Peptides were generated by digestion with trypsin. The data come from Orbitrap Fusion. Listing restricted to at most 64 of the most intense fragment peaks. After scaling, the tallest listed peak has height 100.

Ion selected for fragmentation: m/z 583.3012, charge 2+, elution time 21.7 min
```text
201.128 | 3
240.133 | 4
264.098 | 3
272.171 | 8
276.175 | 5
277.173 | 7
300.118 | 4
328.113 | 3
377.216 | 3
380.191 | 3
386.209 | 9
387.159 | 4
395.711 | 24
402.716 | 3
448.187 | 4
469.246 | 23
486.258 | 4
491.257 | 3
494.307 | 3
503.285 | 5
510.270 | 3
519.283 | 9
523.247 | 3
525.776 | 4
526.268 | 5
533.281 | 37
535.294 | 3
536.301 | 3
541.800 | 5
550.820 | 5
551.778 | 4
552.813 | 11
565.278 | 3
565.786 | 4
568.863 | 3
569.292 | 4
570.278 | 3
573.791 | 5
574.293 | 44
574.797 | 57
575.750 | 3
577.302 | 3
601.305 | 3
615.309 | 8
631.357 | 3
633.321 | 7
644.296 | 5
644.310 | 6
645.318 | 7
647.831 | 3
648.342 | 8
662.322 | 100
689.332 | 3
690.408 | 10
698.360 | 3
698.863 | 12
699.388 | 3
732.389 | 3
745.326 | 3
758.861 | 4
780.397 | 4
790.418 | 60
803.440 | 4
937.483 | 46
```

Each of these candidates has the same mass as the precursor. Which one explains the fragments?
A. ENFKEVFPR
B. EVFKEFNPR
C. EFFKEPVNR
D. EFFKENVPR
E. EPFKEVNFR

Answer: B

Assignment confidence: confident
Peak assignments:
mz,ion
272.171,y2
386.209,y3
533.281,y4
662.322,y5
790.418,y6
395.711,y6++
937.483,y7
469.246,y7++
633.321,b5
780.397,b6
644.310,y5-H2O
510.270,y8-NH3++
615.309,b5-H2O
574.293,precursor-H2O++
574.797,precursor-H2O++ iso1